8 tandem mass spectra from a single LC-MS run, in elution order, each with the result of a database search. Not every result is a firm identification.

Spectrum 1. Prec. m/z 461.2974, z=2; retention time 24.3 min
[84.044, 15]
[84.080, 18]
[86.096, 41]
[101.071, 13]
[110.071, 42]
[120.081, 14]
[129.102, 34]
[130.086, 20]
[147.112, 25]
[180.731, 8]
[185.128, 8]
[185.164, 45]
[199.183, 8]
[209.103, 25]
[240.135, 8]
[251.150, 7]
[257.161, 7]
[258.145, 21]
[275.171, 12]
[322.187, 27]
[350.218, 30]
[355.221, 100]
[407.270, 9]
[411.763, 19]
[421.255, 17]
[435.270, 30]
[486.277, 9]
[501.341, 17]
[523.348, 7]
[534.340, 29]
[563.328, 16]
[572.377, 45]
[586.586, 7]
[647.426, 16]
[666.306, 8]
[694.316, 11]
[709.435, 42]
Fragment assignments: 84.044 Imm-Q-NH3 | 84.080 Imm-K-NH3 | 86.096 Imm-L/I | 101.071 Imm-Q | 110.071 Imm-H | 129.102 y1-H2O | 130.086 y1-NH3 | 147.112 y1 | 185.128 int(AL) | 185.164 a2 | 209.103 int(HA) | 251.150 int(LH) | 257.161 y2-H2O | 258.145 y2-NH3 | 275.171 y2 | 322.187 int(LHA) | 350.218 b3 | 355.221 y6(2+) | 411.763 y7(2+) | 421.255 b4 | 435.270 int(LHAL) | 501.341 y4 | 534.340 b5 | 572.377 y5 | 647.426 b6 | 709.435 y6
Rank 1: VLHALLQK
Confidence in the match: 99%
Precursor error: -0.5 ppm

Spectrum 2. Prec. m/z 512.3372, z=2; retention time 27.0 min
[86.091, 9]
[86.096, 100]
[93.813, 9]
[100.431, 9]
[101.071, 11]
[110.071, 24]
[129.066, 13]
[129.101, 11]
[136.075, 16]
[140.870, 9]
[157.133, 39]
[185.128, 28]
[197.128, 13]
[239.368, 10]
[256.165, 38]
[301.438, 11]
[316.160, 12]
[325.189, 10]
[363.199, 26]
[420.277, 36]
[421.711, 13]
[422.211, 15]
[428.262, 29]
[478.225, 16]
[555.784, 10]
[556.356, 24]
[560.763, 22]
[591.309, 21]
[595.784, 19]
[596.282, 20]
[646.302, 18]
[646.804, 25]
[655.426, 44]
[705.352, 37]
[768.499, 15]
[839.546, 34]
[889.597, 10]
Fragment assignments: 86.096 Imm-L/I | 157.133 a2 | 185.128 b2 | 256.165 b3 | 420.277 y8(2+) | 428.262 y4 | 556.356 y5 | 655.426 y6 | 768.499 y7 | 839.546 y8
Rank 1: AIAIVKPGVR
Confidence in the match: 99%
Precursor error: -0.2 ppm
Probable co-eluting peptide: AGLTAYNHNLDTSR [z=3] - 129.066 b2 | 363.199 y3 | 478.225 y4 | 591.309 y5 | 705.352 y6

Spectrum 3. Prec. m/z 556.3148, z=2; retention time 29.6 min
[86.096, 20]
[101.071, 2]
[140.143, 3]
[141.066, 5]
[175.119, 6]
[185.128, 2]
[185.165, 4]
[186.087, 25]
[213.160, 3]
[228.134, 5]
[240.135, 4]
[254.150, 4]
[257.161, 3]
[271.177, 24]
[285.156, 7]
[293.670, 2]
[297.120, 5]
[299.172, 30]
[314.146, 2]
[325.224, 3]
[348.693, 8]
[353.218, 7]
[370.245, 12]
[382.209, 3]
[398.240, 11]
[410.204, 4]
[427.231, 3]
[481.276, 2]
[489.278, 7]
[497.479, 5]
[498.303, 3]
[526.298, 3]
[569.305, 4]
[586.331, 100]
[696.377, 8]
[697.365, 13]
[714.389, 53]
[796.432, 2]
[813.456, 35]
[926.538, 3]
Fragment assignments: 86.096 Imm-L/I | 101.071 a1 | 175.119 y1 | 185.165 int(LV-CO) | 186.087 b2 | 213.160 int(LV) | 228.134 int(QV) | 271.177 a3 | 299.172 b3 | 348.693 y6-H2O(2+) | 370.245 a4 | 398.240 b4 | 696.377 y6-H2O | 697.365 y6-NH3 | 714.389 y6 | 796.432 y7-NH3 | 813.456 y7 | 926.538 y8
Rank 1: QGLVNPQVTR
Confidence in the match: 40%
Could also be: QLGVNPQVTR (35%)

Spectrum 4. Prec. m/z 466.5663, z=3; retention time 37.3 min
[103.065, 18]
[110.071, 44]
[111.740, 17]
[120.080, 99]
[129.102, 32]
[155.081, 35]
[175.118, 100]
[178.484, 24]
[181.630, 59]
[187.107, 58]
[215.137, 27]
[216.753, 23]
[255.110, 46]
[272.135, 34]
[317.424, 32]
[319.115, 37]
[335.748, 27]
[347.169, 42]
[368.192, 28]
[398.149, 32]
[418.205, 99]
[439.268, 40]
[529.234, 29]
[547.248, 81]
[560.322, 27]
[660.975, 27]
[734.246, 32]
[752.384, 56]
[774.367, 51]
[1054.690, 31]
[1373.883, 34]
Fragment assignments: 110.071 Imm-H | 175.118 y1 | 215.137 a2 | 272.135 y2-H2O | 347.169 y3 | 398.149 int(EMH) | 418.205 y4 | 529.234 y5-H2O | 547.248 y5 | 752.384 b7 | 774.367 y8
Rank 1: LEMHIGAVEAGDR
Confidence in the match: 99%
Precursor error: +0.1 ppm

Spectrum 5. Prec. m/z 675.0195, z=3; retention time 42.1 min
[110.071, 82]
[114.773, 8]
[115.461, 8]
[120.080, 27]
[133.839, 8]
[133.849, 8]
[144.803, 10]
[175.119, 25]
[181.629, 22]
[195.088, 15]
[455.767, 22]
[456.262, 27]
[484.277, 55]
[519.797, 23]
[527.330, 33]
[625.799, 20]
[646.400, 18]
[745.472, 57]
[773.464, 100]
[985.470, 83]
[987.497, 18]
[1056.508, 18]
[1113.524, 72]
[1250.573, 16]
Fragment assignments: 110.071 Imm-H | 120.080 Imm-F | 175.119 y1 | 195.088 int(HG) | 455.767 b8(2+) | 484.277 b9(2+) | 519.797 b10(2+) | 527.330 b5 | 625.799 y11(2+) | 745.472 a7 | 773.464 b7 | 985.470 y8 | 1056.508 y9 | 1113.524 y10 | 1250.573 y11
Rank 1: RGTIVFVHGAPTQSFSYR
Confidence in the match: 90%
Precursor error: -3.4 ppm

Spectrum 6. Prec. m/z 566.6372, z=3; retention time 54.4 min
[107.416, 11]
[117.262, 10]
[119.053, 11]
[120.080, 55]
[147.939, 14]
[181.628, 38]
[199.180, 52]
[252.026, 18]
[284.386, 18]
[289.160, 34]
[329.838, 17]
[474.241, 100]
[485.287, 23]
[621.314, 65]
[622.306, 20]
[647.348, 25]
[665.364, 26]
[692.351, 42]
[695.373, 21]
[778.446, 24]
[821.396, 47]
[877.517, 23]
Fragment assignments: 120.080 Imm-F | 199.180 a2 | 289.160 y3 | 474.241 y5 | 621.314 y6 | 647.348 b6-H2O | 665.364 b6 | 692.351 y7 | 778.446 b7 | 821.396 y8 | 877.517 b8
Rank 1: ILVDHSIVEAFGQGGR
Confidence in the match: 90%
Precursor error: +0.1 ppm

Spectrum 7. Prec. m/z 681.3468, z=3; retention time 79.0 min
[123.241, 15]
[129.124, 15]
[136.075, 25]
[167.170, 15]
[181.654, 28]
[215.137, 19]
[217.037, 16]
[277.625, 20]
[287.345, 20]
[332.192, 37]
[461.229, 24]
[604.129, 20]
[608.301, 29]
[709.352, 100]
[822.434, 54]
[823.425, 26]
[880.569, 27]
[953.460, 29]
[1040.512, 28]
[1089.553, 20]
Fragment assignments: 136.075 Imm-Y | 215.137 int(LT) | 332.192 y3 | 461.229 y4 | 608.301 y5 | 709.352 y6 | 822.434 y7 | 953.460 y8 | 1040.512 y9 | 1089.553 b11
Rank 1: VGLAGLYQEASMLTFEGQK
Confidence in the match: 90%
Precursor error: -0.2 ppm

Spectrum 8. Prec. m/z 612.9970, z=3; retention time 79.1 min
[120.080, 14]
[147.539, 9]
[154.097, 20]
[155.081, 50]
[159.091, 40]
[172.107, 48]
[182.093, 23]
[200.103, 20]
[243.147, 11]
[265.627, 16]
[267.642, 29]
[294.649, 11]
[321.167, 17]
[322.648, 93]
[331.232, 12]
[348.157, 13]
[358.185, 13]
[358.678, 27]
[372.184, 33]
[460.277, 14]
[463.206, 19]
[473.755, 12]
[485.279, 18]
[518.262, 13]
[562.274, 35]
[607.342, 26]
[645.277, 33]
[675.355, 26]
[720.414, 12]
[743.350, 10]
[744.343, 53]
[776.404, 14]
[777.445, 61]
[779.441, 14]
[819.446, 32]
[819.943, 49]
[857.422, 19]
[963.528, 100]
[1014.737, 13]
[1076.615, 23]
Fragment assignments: 120.080 Imm-F | 155.081 int(PG) | 159.091 Imm-W | 172.107 a2 | 182.093 b2-H2O | 200.103 b2 | 265.627 b6-H2O(2+) | 322.648 b7-H2O(2+) | 331.232 y3 | 348.157 int(FEA) | 372.184 b8-H2O(2+) | 460.277 y4 | 463.206 int(PGGHN) | 473.755 y8-NH3(2+) | 562.274 int(PGGHNV) | 607.342 y5 | 645.277 b7-NH3 | 743.350 b8-H2O | 744.343 b8-NH3 | 777.445 y7 | 819.446 y15(2+) | 819.943 y15(2+) iso1 | 857.422 b9-NH3 | 963.528 y8 | 1076.615 y9
Rank 1: QAPGGHNVIWGLFEALK
Confidence in the match: 90%
Precursor error: +0.5 ppm

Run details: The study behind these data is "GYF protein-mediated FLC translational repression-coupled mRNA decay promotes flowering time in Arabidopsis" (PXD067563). Sample organism: Arabidopsis thaliana. Sample details: material: seedlings; time: 1 week old; genotype: wild type; treatment: GFP-Trap pull-down; extract: GFP-Trap immunoprecipitate, on-bead digest. Protein digestion was performed with trypsin. Instrument: Orbitrap Eclipse; fragmentation: HCD.